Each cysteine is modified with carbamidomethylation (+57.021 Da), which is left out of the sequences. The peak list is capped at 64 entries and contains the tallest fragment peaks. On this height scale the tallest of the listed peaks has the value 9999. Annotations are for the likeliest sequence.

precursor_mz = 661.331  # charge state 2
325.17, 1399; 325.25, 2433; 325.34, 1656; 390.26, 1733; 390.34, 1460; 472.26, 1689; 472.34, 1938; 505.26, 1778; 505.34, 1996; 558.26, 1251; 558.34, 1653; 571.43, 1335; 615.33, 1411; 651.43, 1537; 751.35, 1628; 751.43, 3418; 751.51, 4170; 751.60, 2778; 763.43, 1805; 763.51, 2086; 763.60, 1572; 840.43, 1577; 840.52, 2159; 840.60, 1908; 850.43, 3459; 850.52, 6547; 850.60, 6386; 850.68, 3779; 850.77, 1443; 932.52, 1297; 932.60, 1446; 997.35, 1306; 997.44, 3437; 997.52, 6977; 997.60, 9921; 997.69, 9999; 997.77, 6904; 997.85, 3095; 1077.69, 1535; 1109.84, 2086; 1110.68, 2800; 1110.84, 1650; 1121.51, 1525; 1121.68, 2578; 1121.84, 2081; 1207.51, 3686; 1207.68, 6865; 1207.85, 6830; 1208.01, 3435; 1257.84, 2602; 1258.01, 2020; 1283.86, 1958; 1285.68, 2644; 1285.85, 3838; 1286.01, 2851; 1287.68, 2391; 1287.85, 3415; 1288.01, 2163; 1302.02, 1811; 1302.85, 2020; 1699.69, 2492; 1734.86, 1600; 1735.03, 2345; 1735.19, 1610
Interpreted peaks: 390.26 -> y4, 505.34 -> y5, 751.51 -> y7, 850.52 -> y8, 997.69 -> y9, 1110.68 -> y10, 1207.68 -> y11, 325.25 -> b3, 472.34 -> b4, 571.43 -> b5, 932.60 -> b8
Possible sequences:
- NPIFVM[Oxidation]VDSGAR	0.90
PTMs: oxidation on M6
Elemental formula: C57H92N16O18S
Theoretical neutral mass: 1320.6496 Da
Bond coverage: 7 of 11
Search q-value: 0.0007
From protein: DNA-directed RNA polymerase subunit beta' (rpoC, Q6MRX5)
Position in protein: 781-792
Neutral mass: 1320.647 Da
Order not fixed by the main ion series: M6-V7, S9-R12

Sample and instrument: Species in the dataset: Mycoplasmoides genitalium G37 and Mycoplasma mycoides subsp. capri str. GM12. Recorded for this sample: strain: JCVI-Syn3A; material: membrane-enriched cell fraction; genotype: synthetic minimal genome; medium: SP4 medium with 3 mg/mL maltose; time: stationary phase; extract: trypsin/Lys-C digest, C18 cleanup. Proteins were cut into peptides with trypsin. Source instrument: LTQ Orbitrap Velos Pro. The fragment scans are low resolution (about ±0.5 m/z).